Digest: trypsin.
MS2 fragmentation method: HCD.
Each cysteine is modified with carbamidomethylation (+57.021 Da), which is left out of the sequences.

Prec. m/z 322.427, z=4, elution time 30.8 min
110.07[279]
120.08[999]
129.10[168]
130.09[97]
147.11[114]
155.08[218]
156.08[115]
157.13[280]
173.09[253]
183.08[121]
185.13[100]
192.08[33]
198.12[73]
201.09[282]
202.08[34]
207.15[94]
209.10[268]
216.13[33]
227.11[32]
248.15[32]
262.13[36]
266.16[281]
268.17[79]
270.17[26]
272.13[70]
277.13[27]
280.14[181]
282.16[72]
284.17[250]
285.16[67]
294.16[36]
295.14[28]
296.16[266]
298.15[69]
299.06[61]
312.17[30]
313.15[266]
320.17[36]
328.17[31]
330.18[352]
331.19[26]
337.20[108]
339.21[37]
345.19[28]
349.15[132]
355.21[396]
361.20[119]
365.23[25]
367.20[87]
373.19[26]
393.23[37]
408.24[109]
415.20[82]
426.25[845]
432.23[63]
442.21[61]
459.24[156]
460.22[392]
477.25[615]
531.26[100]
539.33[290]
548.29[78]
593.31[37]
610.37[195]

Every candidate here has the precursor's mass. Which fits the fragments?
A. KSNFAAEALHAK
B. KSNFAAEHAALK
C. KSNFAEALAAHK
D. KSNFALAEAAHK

Answer: C, KSNFAEALAAHK. How many b and y ions does each candidate match? 8 for A, 7 for B, 11 for C and 9 for D.

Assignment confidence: almost certain, 99%
Interpreted peaks: 110.07 imm. H, 120.08 imm. F, 129.10 y1-H2O, 130.09 y1-NH3, 147.11 y1, 157.13 internal AL-CO, 173.09 internal AE-CO, 183.08 internal AE-H2O, 185.13 internal AL, 198.12 b2-H2O, 201.09 internal AE, 202.08 internal SN, 209.10 internal AH, 216.13 b2, 266.16 y2-H2O, 270.17 y5^2, 272.13 internal AEA, 280.14 internal AAH, 284.17 y2, 312.17 b3-H2O, 313.15 b3-NH3, 330.18 b3, 337.20 y3-H2O, 349.15 internal SNF, 355.21 y3, 361.20 y7-H2O^2, 393.23 internal LAAH, 408.24 y4-H2O, 426.25 y4, 459.24 b4-H2O, 460.22 b4-NH3, 477.25 b4, 531.26 b5-NH3, 539.33 y5, 548.29 b5, 610.37 y6